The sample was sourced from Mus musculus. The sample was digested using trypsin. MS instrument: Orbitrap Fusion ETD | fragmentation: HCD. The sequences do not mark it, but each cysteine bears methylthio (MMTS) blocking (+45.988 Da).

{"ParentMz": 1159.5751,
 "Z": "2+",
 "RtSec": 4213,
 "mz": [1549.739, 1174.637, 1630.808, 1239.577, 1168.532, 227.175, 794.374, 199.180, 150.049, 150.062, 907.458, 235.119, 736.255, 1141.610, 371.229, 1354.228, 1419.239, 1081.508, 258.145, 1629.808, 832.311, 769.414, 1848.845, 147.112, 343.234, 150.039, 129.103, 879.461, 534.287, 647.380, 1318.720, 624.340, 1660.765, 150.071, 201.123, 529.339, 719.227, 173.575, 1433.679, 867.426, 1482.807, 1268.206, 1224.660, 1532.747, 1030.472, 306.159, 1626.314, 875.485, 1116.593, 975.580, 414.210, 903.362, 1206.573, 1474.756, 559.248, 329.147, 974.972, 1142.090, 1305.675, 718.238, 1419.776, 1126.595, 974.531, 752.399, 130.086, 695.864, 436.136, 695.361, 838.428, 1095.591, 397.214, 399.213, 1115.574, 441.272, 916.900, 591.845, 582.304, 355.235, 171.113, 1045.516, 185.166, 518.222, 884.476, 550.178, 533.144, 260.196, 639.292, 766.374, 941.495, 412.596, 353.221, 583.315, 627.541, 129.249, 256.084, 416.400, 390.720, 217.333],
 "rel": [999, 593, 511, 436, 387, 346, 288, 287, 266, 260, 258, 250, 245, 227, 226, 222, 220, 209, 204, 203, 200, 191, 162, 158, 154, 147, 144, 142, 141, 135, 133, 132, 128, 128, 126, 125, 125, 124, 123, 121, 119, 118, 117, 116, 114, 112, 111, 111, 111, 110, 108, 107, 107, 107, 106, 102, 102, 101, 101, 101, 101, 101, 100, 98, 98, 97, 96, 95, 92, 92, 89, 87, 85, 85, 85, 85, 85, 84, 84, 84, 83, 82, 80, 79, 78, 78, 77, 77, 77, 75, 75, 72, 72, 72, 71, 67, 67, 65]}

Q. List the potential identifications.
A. TVGIVGNQPNVASGCLDINSSVK (firm, 99%)

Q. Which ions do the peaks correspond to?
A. y1-H2O+ at 129.103; y1-NH3+ at 130.086; y1+ at 147.112; b2+ at 201.123; b3+ at 258.145; a4+ at 343.234; b4-H2O+ at 353.221; b4+ at 371.229; y5+ at 534.287; b7-NH3+ at 624.340; y6+ at 647.380; b8-NH3+ at 752.399; y15-H2O++ at 766.374; b8+ at 769.414; y8+ at 875.485; y10+ at 1081.508; y11+ at 1168.532; y12+ at 1239.577; y15+ at 1549.739; y16-NH3+ at 1660.765; y18+ at 1848.845